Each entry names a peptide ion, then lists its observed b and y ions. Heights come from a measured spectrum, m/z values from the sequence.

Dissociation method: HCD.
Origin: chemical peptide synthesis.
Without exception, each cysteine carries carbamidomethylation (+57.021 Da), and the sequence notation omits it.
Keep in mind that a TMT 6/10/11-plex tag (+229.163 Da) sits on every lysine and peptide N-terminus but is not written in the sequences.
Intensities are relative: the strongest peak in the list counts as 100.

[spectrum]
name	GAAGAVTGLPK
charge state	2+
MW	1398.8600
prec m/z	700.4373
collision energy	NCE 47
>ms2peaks
287.1917: 36 <b1>
358.2288: 50 <b2>
376.2757: 26 <y1>
429.2659: 31 <b3>
473.3285: 100 <y2>
486.2874: 64 <b4>
557.3245: 79 <b5>
586.4125: 4 <y3>
643.4340: 5 <y4>
656.3929: 29 <b6>
744.4817: 5 <y5>
757.4406: 16 <b7>
814.4620: 25 <b8>
927.5461: 3 <b9>

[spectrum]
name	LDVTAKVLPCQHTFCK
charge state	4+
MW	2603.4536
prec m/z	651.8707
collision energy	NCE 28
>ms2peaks
343.2543: 5 <b1>
376.2757: 15 <y1>
392.7149: 5 <y4²⁺>
458.2812: 15 <b2>
461.2443: 28 <y5²⁺>
536.3064: 31 <y2>
543.8498: 15 <b6²⁺>
593.3840: 26 <b7²⁺>
607.6868: 51 <b12³⁺>
641.3693: 100 <b13³⁺>
649.9260: 72 <b8²⁺>
653.8153: 15 <y8²⁺>
683.3748: 56 <y3>
690.3921: 10 <b14³⁺>
716.4005: 15 <y14³⁺>
743.7357: 5 <b15³⁺>
754.7428: 3 <y15³⁺>
778.4677: 10 <b10²⁺>
784.4225: 38 <y4>
842.4970: 33 <b11²⁺>
911.0265: 5 <b12²⁺>
921.4814: 5 <y5>

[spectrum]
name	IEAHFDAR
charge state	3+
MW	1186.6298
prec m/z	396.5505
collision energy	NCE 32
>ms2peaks
175.1190: 25 <y1>
246.1561: 71 <y2>
323.1588: 28 <y5²⁺>
340.7001: 15 <b4²⁺>
343.2543: 21 <b1>
358.6774: 8 <y6²⁺>
361.1830: 35 <y3>
423.1987: 2 <y7²⁺>
471.7478: 11 <b6²⁺>
472.2969: 96 <b2>
508.2514: 100 <y4>
543.3340: 98 <b3>
645.3104: 10 <y5>
680.3929: 8 <b4>
716.3475: 4 <y6>
845.3900: 5 <y7>

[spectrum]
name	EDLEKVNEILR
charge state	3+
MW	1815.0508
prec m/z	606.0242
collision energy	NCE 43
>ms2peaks
175.1190: 100 <y1>
288.2030: 10 <y2>
359.2128: 19 <b1>
401.2871: 24 <y3>
474.2397: 55 <b2>
530.3297: 5 <y4>
537.3158: 39 <b5²⁺>
550.8531: 9 <y7²⁺>
586.8500: 19 <b6²⁺>
587.3238: 17 <b3>
615.3744: 3 <y8²⁺>
643.8715: 32 <b7²⁺>
644.3726: 27 <y5>
671.9164: 19 <y9²⁺>
708.3928: 50 <b8²⁺>
716.3664: 14 <b4>
729.4299: 7 <y10²⁺>
743.4410: 8 <y6>
764.9348: 7 <b9²⁺>
821.4768: 12 <b10²⁺>
1073.6243: 1 <b5>